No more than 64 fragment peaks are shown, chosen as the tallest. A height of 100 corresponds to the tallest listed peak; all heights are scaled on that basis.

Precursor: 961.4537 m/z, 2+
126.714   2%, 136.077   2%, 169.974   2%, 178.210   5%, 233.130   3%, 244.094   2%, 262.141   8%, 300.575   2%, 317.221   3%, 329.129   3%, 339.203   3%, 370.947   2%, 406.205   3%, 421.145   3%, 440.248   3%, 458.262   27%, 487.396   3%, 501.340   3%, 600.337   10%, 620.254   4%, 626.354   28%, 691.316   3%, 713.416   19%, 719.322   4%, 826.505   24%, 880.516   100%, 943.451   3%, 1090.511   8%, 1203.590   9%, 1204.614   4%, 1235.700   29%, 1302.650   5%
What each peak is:
136.077 → immonium Y
233.130 → a_2+
262.141 → y_2+
329.129 → internal-PC[Carbamidomethyl]A
440.248 → y_4-H2O+
458.262 → y_4+
620.254 → b_5+
626.354 → y_6+
719.322 → b_6+
943.451 → y_9+
1090.511 → y_10+
1203.590 → y_11+
1302.650 → y_12+
Peptide matches:
1) YPC[Carbamidomethyl]AQVIFDSDPAPVDK	90%
PTMs: carbamidomethylation on C3; Precursor error: +0.0 ppm; Backbone bonds with an ion: 7 of 16; Protein: RNA polymerase II-associated factor 1 homolog (LOC113499830, A0A7E5W6E9); Location: 214-230; Species: Trichoplusia ni

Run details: The study's record names Spodoptera frugiperda and Trichoplusia ni. The sample: strain: High Five; material: cells; extract: tryptic peptides, high pH reversed-phase prefractionated; method: MaxQuant Andromeda peak list, HCD FTMS. Digested with trypsin. Note that fragments of known charge are reported as if singly charged.